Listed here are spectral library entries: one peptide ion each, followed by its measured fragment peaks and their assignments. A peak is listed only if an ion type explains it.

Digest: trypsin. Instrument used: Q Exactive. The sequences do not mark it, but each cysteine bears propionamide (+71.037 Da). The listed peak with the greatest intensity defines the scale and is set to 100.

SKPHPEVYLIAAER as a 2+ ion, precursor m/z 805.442
102.055(2) [imm E]|110.072(11) [imm H]|136.076(8) [imm Y]
158.092(1) [y1-NH3]|175.119(13) [y1]|199.108(2) [b2-NH3]
216.134(5) [b2]|295.175(2) [b3-H2O]|313.187(3) [b3]
326.170(1) [int PEV]|422.253(4) [a4]|432.236(3) [b4-H2O]
433.223(3) [b4-NH3]|446.238(2) [y4]|450.248(14) [b4]
559.320(3) [y5]|580.818(4) [y10^2]|602.317(3) [int PEVYL]
640.347(5) [y11-H2O^2]|649.351(7) [y11^2]|649.851(7) [y11^2+i]
672.403(3) [y6]|697.875(19) [y12^2]|761.925(2) [y13^2]
835.470(6) [y7]|1063.589(4) [y9]|1160.633(100) [y10]
1297.699(6) [y11]|1394.743(5) [y12]|1395.750(5) [y12+i]
Certainty: 0.99